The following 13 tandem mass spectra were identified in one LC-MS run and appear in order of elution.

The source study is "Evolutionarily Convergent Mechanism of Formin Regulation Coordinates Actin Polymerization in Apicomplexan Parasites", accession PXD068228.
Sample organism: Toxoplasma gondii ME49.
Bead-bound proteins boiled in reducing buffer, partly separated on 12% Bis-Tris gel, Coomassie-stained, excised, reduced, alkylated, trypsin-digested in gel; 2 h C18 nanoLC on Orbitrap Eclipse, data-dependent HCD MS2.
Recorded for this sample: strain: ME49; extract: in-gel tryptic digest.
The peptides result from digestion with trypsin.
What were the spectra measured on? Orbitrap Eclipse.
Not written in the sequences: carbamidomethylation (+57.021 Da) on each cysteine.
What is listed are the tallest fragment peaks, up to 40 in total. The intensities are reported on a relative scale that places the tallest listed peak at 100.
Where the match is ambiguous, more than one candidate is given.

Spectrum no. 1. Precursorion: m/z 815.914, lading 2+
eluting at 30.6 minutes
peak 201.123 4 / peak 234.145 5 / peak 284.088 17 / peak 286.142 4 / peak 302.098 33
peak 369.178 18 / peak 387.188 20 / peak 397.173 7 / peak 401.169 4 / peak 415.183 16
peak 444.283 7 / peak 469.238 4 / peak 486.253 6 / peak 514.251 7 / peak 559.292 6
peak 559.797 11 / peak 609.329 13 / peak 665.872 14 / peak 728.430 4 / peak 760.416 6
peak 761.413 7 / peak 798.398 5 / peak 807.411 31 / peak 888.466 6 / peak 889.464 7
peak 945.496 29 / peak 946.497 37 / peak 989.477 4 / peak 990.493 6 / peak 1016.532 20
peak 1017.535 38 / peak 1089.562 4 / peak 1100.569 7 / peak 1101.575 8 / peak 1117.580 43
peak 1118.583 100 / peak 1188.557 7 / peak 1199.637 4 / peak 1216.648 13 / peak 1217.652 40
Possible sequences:
- EGDIVTAGQCRPLSK 0.99
Assigned peaks: 1117.580 is y10 | 302.098 is b3 | 945.496 is y8 | 1016.532 is y9 | 387.188 is a4 | 284.088 is b3-H2O | 415.183 is b4 | 1216.648 is y11 | 514.251 is b5 | 397.173 is b4-H2O | 444.283 is y4 | 889.464 is y7 isotope | 559.292 is y10 2+ | 760.416 is y6 | 888.466 is y7 | 486.253 is a5 | 234.145 is y2 | 201.123 is VT internal | 286.142 is GDI internal

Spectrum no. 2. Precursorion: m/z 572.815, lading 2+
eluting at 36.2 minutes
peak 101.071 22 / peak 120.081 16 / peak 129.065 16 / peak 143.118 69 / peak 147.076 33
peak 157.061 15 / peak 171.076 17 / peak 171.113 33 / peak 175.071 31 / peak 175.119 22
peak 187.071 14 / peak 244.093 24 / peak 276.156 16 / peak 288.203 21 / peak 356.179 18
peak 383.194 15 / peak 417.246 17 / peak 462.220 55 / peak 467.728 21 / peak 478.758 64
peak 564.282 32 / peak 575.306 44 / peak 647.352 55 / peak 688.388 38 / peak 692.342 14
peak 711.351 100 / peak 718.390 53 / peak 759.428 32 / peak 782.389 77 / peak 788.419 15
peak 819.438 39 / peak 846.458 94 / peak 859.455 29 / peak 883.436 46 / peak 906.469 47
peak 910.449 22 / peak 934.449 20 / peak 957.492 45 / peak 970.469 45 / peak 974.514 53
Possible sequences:
- AVQSALLGEEK 0.99
Assigned peaks: 846.458 is y8 | 143.118 is a2 | 478.758 is y9-H2O 2+ | 462.220 is y4 | 974.514 is y9 | 957.492 is y9-NH3 | 575.306 is y5 | 688.388 is y6 | 171.113 is b2 | 759.428 is y7 | 101.071 is immonium Q | 276.156 is y2

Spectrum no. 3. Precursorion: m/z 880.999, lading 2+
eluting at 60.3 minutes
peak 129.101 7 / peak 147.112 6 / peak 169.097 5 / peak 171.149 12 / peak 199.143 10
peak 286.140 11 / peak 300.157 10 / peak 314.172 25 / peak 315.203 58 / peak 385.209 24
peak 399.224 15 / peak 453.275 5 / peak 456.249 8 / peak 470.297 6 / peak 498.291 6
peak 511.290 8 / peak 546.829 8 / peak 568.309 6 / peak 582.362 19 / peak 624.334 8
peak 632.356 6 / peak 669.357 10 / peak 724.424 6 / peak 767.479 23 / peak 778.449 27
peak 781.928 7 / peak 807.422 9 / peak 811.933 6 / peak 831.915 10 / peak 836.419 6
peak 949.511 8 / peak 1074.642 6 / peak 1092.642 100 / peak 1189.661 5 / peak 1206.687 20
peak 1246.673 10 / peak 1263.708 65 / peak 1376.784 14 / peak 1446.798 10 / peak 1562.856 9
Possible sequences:
- VVDALGNPIDGKGPIPAK 0.99
Assigned peaks: 1092.642 is y11 | 1263.708 is y13 | 315.203 is y3 | 314.172 is b3 | 385.209 is b4 | 767.479 is y8 | 1206.687 is y12 | 582.362 is y6 | 399.224 is VDAL internal | 1376.784 is y14 | 171.149 is a2 | 286.140 is VDA internal | 669.357 is b7 | 1246.673 is y13-NH3 | 1446.798 is b15 | 199.143 is b2 | 300.157 is DAL internal | 1562.856 is y16 | 546.829 is y11 2+ | 511.290 is PIDGK internal | 781.928 is y16 2+ | 129.101 is y1-H2O | 498.291 is b5 | 147.112 is y1 | 568.309 is PIDGKG internal | 632.356 is y13 2+ | 724.424 is y15 2+ | 470.297 is a5 | 169.097 is PA internal | 1189.661 is y12-NH3

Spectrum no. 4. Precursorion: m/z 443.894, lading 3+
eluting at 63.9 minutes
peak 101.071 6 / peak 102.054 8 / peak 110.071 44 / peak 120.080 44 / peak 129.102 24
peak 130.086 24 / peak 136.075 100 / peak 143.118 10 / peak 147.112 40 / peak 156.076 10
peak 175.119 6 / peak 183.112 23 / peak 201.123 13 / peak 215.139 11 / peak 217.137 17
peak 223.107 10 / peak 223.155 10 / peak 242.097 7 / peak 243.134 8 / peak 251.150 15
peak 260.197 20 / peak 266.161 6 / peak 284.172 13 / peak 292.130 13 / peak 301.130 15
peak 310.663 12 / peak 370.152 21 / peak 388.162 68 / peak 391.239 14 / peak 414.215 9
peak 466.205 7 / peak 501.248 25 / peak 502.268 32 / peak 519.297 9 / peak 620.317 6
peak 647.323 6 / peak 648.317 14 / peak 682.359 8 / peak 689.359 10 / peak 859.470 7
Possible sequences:
- SYHIFYQMIK 0.99
Assigned peaks: 136.075 is immonium Y | 388.162 is b3 | 110.071 is immonium H | 120.080 is immonium F | 147.112 is y1 | 502.268 is y4-NH3 | 501.248 is b4 | 129.102 is y1-H2O | 130.086 is y1-NH3 | 370.152 is b3-H2O | 260.197 is y2 | 251.150 is HI internal | 301.130 is YH internal | 391.239 is y3 | 648.317 is b5 | 292.130 is YQ internal | 223.107 is a2 | 223.155 is HI-CO internal | 519.297 is y4 | 414.215 is YHI internal | 682.359 is y5 | 101.071 is immonium Q | 620.317 is a5

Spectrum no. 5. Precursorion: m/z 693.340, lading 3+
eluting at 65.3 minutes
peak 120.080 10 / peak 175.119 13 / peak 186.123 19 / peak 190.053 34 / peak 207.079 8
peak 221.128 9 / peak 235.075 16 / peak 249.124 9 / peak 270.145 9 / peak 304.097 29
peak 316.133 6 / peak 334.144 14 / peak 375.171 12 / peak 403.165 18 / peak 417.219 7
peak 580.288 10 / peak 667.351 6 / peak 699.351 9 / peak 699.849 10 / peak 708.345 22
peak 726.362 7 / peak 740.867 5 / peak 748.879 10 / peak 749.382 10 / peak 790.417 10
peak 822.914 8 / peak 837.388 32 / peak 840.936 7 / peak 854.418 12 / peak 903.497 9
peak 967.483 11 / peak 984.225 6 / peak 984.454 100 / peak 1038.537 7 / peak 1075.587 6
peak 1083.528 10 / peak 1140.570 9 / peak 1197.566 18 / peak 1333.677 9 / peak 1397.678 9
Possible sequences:
- M[+15.9949]SVTFVGNSTAIQEM[+15.9949]FKR 0.90
Assigned peaks: 837.388 is y6-NH3 | 708.345 is y5-H2O | 235.075 is b2 | 334.144 is b3 | 175.119 is y1 | 854.418 is y6 | 120.080 is immonium F | 699.849 is y12 2+ isotope | 580.288 is y4-NH3 | 790.417 is y6-CH4SO | 749.382 is y13 2+ isotope | 748.879 is y13 2+ | 1397.678 is y12 | 699.351 is y12 2+ | 1333.677 is y12-CH4SO | 270.145 is b3-CH4SO | 207.079 is a2 | 726.362 is y5 | 1038.537 is y8 | 316.133 is b3-H2O | 667.351 is y12-CH4SO 2+ | 1075.587 is y9-CH4SO

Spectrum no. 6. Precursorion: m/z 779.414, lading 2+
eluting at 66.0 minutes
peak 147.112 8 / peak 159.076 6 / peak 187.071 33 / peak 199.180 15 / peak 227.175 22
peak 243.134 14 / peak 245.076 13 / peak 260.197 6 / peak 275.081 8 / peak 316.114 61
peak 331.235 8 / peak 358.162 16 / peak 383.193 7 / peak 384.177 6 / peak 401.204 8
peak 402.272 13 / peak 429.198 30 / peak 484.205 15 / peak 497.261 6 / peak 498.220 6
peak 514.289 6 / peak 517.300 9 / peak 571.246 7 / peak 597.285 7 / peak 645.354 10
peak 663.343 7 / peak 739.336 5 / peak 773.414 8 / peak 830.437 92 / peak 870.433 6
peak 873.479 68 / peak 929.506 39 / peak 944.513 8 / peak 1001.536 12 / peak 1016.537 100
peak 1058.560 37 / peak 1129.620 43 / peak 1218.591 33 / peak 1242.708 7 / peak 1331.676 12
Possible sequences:
- ADELLSVGQQDAALK 0.90
Assigned peaks: 1016.537 is y10 | 830.437 is y8 | 316.114 is b3 | 1129.620 is y11 | 929.506 is y9 | 187.071 is b2 | 429.198 is b4 | 227.175 is LL internal | 358.162 is DEL internal | 199.180 is LL-CO internal | 243.134 is EL internal | 402.272 is y4 | 245.076 is DE internal | 645.354 is y6 | 517.300 is y5 | 331.235 is y3 | 147.112 is y1 | 773.414 is y7 | 401.204 is a4 | 1242.708 is y12 | 260.197 is y2 | 159.076 is a2

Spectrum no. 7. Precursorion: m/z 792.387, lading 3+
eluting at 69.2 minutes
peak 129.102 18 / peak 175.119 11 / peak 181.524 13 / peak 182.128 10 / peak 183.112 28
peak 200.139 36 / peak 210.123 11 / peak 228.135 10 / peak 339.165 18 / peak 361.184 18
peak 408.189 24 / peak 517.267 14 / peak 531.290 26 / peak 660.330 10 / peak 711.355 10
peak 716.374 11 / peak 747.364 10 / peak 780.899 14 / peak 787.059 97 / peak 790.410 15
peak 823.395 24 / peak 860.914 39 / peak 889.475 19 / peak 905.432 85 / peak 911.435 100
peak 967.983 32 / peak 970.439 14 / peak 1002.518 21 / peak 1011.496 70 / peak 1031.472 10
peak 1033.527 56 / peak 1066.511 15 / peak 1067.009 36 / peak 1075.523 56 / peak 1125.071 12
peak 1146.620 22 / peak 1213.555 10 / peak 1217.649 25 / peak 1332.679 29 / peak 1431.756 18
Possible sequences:
- KDLYGNVVLSGGTTM[+15.9949]YEGIGER 0.90
Assigned peaks: 1067.009 is y20 2+ isotope | 531.290 is y5 | 823.395 is y7 | 1146.620 is b11 | 889.475 is b8 | 361.184 is y3 | 1066.511 is y20 2+ | 790.410 is b7 | 970.439 is y8 | 175.119 is y1 | 660.330 is y6

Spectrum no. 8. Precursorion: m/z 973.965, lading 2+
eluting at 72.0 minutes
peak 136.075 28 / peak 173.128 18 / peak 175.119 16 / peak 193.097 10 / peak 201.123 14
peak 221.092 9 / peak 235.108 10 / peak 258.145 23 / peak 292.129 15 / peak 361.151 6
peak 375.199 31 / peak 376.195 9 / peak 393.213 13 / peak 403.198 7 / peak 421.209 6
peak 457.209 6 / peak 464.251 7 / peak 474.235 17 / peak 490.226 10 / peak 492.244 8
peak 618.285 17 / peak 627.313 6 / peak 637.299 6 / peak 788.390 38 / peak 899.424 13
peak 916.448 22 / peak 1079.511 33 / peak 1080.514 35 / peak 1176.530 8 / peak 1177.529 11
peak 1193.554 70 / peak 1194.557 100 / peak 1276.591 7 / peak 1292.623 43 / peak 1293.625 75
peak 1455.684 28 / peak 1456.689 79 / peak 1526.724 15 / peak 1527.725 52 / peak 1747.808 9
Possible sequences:
- SLGYAYVNYQGIQDAER 0.99
Assigned peaks: 1194.557 is y10 isotope | 1193.554 is y10 | 1292.623 is y11 | 788.390 is y7 | 1080.514 is y9 isotope | 1079.511 is y9 | 375.199 is y3 | 1455.684 is y12 | 136.075 is immonium Y | 258.145 is b3 | 916.448 is y8 | 173.128 is a2 | 618.285 is y5 | 474.235 is b5-H2O | 175.119 is y1 | 1526.724 is y13 | 292.129 is YQ internal | 201.123 is b2 | 899.424 is y8-NH3 | 393.213 is a4 | 1177.529 is y10-NH3 isotope | 193.097 is GY-CO internal | 235.108 is YA internal | 490.226 is y4 | 221.092 is GY internal | 1176.530 is y10-NH3 | 492.244 is b5 | 403.198 is b4-H2O | 464.251 is a5 | 637.299 is b6-H2O | 421.209 is b4

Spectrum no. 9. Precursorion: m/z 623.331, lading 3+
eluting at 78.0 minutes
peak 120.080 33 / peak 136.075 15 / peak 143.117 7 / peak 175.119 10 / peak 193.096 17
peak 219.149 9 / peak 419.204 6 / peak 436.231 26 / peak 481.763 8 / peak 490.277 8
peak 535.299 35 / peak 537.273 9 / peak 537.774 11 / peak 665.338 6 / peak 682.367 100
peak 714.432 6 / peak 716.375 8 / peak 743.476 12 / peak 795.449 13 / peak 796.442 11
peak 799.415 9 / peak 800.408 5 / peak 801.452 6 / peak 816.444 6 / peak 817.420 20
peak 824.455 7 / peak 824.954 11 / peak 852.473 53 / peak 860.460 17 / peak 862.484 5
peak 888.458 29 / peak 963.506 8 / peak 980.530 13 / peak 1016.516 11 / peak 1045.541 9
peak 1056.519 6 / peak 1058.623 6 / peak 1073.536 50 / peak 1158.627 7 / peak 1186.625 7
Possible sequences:
- GYLRPETAQGIFVNFR 0.99
Assigned peaks: 682.367 is y5 | 852.473 is y7 | 1073.536 is b10 | 535.299 is y4 | 120.080 is immonium F | 888.458 is b8 | 436.231 is y3 | 817.420 is b7 | 193.096 is a2 | 860.460 is a8 | 136.075 is immonium Y | 795.449 is y6 | 980.530 is y8 | 537.774 is b10 2+ isotope | 1016.516 is b9 | 824.954 is y14 2+ isotope | 175.119 is y1 | 1045.541 is a10 | 799.415 is b7-H2O | 537.273 is b10 2+ | 716.375 is b6 | 963.506 is y8-NH3 | 490.277 is b4 | 1186.625 is b11 | 824.455 is y14 2+ | 1158.627 is a11 | 419.204 is y3-NH3 | 1056.519 is b10-NH3 | 665.338 is y5-NH3

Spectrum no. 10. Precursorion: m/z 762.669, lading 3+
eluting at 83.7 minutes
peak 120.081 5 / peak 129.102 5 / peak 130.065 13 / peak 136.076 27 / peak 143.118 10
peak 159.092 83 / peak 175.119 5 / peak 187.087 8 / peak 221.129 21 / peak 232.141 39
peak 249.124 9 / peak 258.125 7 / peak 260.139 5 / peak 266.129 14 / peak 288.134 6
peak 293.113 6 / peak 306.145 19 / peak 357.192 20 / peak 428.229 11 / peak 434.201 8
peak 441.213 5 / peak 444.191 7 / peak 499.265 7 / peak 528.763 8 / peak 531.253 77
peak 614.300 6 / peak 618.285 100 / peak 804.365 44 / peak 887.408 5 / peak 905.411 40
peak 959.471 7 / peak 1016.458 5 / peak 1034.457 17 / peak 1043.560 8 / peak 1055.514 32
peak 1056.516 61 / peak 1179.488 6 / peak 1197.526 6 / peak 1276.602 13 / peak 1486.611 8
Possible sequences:
- GIWAADSVSSDYETWSPSDGR 0.99
Assigned peaks: 618.285 is y6 | 159.092 is immonium W | 531.253 is y5 | 804.365 is y7 | 905.411 is y8 | 232.141 is y2 | 136.076 is immonium Y | 357.192 is b3 | 1034.457 is y9 | 266.129 is y5 2+ | 428.229 is b4 | 143.118 is a2 | 434.201 is y4 | 1486.611 is y13 | 444.191 is WAAD internal | 258.125 is WA internal | 499.265 is b5 | 293.113 is YE internal | 288.134 is TW internal | 614.300 is b6 | 1197.526 is y10 | 260.139 is TW-CO internal | 175.119 is y1 | 887.408 is y8-H2O

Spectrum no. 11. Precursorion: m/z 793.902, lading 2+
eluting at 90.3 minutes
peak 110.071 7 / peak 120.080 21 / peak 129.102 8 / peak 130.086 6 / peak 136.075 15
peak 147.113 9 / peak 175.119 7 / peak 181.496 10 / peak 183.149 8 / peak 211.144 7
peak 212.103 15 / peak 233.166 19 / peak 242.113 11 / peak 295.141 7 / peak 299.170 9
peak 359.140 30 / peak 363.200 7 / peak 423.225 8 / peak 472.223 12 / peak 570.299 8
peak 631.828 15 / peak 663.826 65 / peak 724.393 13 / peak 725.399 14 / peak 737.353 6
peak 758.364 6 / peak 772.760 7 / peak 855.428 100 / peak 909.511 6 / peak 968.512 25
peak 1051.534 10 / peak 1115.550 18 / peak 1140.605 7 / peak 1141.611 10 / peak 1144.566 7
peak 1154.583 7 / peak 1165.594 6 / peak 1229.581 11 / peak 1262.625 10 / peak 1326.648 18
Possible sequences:
- LFPNM[+15.9949]LPSTFFEK 0.99
Assigned peaks: 855.428 is y7 | 663.826 is y11 2+ | 359.140 is PNM[+15.9949] internal | 968.512 is y8 | 120.080 is immonium F | 233.166 is a2 | 1115.550 is y9 | 1326.648 is y11 | 212.103 is PN internal | 631.828 is y11-CH4SO 2+ | 472.223 is PNM[+15.9949]L internal | 1229.581 is y10 | 147.113 is y1 | 183.149 is LP-CO internal | 129.102 is y1-H2O | 570.299 is y4 | 423.225 is y3 | 211.144 is LP internal | 1165.594 is y10-CH4SO | 737.353 is y12 2+ | 130.086 is y1-NH3 | 758.364 is y6

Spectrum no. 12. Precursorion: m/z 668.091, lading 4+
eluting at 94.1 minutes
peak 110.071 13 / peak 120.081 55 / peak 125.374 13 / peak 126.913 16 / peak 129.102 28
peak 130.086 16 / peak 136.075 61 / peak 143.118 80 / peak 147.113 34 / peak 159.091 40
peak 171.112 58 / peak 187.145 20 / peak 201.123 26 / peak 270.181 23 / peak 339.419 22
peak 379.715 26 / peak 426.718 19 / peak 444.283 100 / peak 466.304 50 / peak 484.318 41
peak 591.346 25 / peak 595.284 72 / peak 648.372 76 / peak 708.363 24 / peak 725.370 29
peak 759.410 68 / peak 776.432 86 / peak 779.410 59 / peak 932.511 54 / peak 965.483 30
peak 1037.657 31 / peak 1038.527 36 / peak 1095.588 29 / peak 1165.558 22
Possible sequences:
- GIVTLVAVSDQSAM[+15.9949]GEYGVQGFPTVK 0.90
Assigned peaks: 444.283 is y4 | 776.432 is y7 | 143.118 is a2 | 648.372 is y6 | 759.410 is y7-NH3 | 136.075 is immonium Y | 171.112 is b2 | 120.081 is immonium F | 932.511 is y9 | 466.304 is b5-H2O | 484.318 is b5 | 147.113 is y1 | 1095.588 is y10 | 129.102 is y1-H2O | 201.123 is VT internal | 379.715 is y7-H2O 2+ | 591.346 is y5 | 270.181 is b3 | 130.086 is y1-NH3
Probably co-isolated: LPM[+15.9949]APQALAEWAIYEQR (3+, m/z 668.34): 595.284 is y4 | 708.363 is y5 | 725.370 is b7 | 779.410 is y6 | 965.483 is y7 | 1038.527 is b10 | 1165.558 is y9

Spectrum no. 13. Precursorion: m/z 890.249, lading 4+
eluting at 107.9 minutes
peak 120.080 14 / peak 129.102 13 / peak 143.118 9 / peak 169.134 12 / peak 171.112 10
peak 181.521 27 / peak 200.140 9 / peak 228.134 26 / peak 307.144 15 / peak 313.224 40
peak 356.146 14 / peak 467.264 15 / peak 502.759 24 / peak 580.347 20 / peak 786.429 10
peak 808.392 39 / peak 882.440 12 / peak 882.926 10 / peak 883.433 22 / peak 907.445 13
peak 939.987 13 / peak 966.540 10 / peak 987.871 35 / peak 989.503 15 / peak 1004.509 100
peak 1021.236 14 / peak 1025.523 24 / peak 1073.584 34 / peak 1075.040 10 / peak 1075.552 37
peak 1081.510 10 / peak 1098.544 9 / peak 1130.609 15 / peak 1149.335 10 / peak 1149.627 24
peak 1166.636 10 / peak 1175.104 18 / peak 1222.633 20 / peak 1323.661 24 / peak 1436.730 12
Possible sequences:
- IGGIGTVPVGRVETGILKAGM[+15.9949]VLTFAPVGLTTECK 0.90
Assigned peaks: 1004.509 is y9 | 313.224 is LKA internal | 808.392 is y7 | 1075.552 is y10 | 228.134 is b3 | 502.759 is y9 2+ | 1323.661 is y12 | 580.347 is b7-H2O | 1222.633 is y11 | 307.144 is y2 | 120.080 is immonium F | 907.445 is y8 | 129.102 is y1-H2O | 1436.730 is y13 | 171.112 is b2 | 200.140 is a3 | 143.118 is a2